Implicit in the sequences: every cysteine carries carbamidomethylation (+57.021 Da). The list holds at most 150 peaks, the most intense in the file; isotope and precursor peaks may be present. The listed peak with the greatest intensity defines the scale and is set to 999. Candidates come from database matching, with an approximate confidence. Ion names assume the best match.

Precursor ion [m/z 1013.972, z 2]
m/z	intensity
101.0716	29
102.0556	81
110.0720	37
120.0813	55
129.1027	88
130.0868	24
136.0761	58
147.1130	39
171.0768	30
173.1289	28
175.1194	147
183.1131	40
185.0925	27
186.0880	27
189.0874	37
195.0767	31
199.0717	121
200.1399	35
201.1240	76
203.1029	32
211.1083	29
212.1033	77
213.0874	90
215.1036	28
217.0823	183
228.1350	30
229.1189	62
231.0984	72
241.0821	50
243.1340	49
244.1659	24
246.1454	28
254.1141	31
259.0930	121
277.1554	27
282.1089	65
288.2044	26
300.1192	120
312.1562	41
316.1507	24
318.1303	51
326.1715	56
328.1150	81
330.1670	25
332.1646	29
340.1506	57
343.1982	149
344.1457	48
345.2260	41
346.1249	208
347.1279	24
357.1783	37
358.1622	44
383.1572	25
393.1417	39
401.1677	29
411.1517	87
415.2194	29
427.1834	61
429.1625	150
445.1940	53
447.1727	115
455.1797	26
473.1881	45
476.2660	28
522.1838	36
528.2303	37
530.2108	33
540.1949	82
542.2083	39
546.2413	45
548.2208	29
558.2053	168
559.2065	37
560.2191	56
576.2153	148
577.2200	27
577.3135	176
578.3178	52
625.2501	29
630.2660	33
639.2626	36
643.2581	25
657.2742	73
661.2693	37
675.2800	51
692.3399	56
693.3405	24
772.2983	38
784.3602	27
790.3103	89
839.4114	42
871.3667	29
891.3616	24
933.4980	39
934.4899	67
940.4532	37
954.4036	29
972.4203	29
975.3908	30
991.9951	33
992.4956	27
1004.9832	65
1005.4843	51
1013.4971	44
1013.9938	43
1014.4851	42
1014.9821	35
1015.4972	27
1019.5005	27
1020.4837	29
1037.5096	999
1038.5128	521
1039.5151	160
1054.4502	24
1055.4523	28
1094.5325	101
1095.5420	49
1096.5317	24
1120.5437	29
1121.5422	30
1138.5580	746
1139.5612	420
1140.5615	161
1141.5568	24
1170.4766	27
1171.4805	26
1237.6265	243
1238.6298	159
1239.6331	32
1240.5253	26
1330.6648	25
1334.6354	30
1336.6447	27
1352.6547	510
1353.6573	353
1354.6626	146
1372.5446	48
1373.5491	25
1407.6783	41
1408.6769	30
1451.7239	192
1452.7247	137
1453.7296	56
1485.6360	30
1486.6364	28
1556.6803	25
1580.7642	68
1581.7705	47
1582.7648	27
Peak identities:
- 175.12: y1 +R
- 288.20: y2 +L
- 345.23: y3 +G
- 476.27: y4 +M
- 577.31: y5 +T
- 692.34: y6 +D
- 839.41: y7 +F
- 940.45: y8 +T
- 1037.51: y9 +P
- 1138.56: y10 +T
- 1237.63: y11 +V
- 1352.65: y12 +D
- 1451.72: y13 +V
- 1580.76: y14 +E
- 231.10: b2 +ET
- 318.13: b3 +S
- 447.17: b4 +E
- 576.22: b5 +E
- 675.28: b6 +V
- 790.31: b7 +D
- 1019.50: y9-H2O
- 1020.48: y9-NH3
- 1120.54: y10-H2O
- 1334.64: y12-H2O
- 213.09: b2-H2O
- 300.12: b3-H2O
- 429.16: b4-H2O
- 558.21: b5-H2O
- 657.27: b6-H2O
- 772.30: b7-H2O
- 871.37: b8-H2O
- 972.42: b9-H2O
- 102.06: a1
- 203.10: a2
- 548.22: a5
- 171.08: TS-H2O internal
- 173.13: VT-CO internal
- 183.11: VT-H2O internal
- 189.09: TS internal
- 199.07: SE-H2O internal
- 201.12: VT internal
- 211.11: EV-H2O internal
- 215.10: VD internal
- 217.08: SE internal
- 229.12: EV internal
- 241.08: EE-H2O internal
- 259.09: EE internal
- 316.15: DVT internal
- 328.12: SEE-H2O internal
- 340.15: EEV-H2O internal
- 344.15: EVD internal
- 346.12: SEE internal
- 358.16: EEV internal
- 415.22: VDVT internal
- 445.19: SEEV internal
- 473.19: EEVD internal
- 120.08: immonium F
- 347.13: SEE internal iso1
- 559.21: b5-H2O iso1
- 577.22: b5 iso1
- 578.32: y5 iso1
- 693.34: y6 iso1
- 1038.51: y9 iso1
- 1039.52: y9 iso2
- 1121.54: y10-H2O iso1
- 1139.56: y10 iso1
- 1140.56: y10 iso2
- 1141.56: y10 iso3
- 1238.63: y11 iso1
- 1239.63: y11 iso2
- 1353.66: y12 iso1
- 1354.66: y12 iso2
- 1452.72: y13 iso1
- 1453.73: y13 iso2
- 1581.77: y14 iso1
- 1582.76: y14 iso2
First choice: ETSEEVDVTPTFDTMGLR 0.99
Modified residues: none; Elemental formula: C85H135N21O34S; Matched intensity: 74%; Bond coverage: 16 of 17; Protein: Eukaryotic initiation factor 4A-III (EIF4A3, P38919); Position in protein: 29-46; Protein's organism: Homo sapiens; Precursor neutral mass: 2025.929 Da

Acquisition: Sample organism: Homo sapiens. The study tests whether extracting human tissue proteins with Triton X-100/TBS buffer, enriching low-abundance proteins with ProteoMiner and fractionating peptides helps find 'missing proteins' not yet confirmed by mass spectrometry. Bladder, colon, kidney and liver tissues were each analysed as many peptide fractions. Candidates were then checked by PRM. Sample details: material: kidney tissue; method: LC-MS/MS, Q Exactive HF. Ion dissociation was performed by HCD.